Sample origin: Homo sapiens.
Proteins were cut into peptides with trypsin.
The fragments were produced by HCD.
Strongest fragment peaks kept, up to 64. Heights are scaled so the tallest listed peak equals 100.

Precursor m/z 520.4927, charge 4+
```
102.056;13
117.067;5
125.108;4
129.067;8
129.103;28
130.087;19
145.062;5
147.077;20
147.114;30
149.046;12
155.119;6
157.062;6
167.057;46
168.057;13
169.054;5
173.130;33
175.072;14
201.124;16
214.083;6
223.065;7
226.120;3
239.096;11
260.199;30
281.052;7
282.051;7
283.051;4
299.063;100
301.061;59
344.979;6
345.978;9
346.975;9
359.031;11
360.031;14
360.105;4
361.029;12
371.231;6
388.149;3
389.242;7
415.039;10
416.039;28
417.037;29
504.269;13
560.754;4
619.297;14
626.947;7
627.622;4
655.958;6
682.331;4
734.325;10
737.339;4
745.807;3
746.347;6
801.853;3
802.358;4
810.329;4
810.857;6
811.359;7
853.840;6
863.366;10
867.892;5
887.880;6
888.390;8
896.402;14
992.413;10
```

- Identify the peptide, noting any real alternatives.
  LSSGNEENKKEEDN[Deamidated]DEIK (99%)

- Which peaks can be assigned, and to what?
  102.06 immonium E, 129.10 y1-H2O, 130.09 y1-NH3, 147.11 y1, 173.13 a2, 201.12 b2, 260.20 y2, 360.11 internal EDN[Deamidated], 371.23 y3-H2O, 388.15 internal SGNE, 389.24 y3, 504.27 y4, 560.75 y9^2, 619.30 y5, 626.95 y16^3, 655.96 y17^3, 734.33 y6, 737.34 y12-H2O^2, 746.35 y12^2, 802.36 y13-NH3^2, 863.37 y7, 867.89 y14^2, 896.40 y15^2, 992.41 y8

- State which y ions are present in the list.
  y1, y2, y3, y4, y5, y6, y7, y8, y9, y12, y14, y15, y16 and y17.

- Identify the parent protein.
  Cysteine and histidine-rich domain-containing protein 1 (CHORDC1, Q9UHD1), residues 135 to 152.

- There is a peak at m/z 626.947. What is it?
  That's y16^3 at m/z 626.947, in other words the last 16 residues (SGNEENKKEEDNDEIK), charge 3+.

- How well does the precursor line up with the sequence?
  The calculated m/z comes out at 520.4895, for an error of +6.2 ppm.